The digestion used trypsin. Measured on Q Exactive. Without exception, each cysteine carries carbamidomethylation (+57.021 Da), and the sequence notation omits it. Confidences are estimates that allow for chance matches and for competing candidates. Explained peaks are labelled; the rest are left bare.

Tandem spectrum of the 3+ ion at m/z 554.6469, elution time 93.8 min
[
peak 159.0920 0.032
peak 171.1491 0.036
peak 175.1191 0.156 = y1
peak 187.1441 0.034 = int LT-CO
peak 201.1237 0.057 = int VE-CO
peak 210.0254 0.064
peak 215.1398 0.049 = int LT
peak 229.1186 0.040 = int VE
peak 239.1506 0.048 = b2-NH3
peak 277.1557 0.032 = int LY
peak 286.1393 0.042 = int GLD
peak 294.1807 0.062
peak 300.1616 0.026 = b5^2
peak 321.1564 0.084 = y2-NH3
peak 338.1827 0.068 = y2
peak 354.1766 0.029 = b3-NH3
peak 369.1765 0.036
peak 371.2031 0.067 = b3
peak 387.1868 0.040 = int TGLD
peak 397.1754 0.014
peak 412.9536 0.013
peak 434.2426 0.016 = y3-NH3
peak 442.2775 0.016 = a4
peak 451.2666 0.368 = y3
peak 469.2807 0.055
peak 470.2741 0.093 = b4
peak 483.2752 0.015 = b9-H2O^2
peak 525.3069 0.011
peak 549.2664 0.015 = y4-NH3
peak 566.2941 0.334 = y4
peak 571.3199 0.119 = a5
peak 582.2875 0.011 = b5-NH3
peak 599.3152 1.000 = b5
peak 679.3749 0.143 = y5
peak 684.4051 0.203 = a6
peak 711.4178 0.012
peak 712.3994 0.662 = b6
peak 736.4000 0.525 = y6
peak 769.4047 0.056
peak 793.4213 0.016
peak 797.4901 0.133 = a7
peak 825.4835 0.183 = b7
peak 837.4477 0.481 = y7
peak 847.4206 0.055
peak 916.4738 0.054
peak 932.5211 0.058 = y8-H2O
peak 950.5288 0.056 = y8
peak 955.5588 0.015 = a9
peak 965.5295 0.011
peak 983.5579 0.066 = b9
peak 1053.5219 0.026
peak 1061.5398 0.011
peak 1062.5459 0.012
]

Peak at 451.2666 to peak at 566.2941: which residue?
The gap equals 115.0275 and corresponds to aspartate (D), which has a residue mass of 115.0269.

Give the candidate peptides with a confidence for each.
VRDVEILTGLDLYR
Estimated confidence: 99%

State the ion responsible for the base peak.
What appears at m/z 599.3152 is b5, namely the first 5 residues (VRDVE), charge 1+.

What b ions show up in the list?
b3, b4, b5, b6, b7 and b9.